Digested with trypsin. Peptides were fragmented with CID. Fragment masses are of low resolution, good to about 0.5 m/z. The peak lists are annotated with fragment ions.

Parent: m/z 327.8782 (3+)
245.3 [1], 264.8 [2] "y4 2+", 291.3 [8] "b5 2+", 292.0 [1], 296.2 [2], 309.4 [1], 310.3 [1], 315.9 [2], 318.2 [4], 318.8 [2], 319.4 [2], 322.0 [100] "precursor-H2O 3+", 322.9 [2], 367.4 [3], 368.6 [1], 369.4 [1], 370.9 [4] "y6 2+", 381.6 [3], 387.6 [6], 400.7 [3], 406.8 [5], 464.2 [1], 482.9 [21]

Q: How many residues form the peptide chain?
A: 8 amino acid residues.

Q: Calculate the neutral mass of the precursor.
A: M = (m/z − 1.00728) × 3 = 980.613 Da.

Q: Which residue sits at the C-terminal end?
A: The residue is lysine (K).

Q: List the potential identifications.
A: QLVLQRPK (highly likely)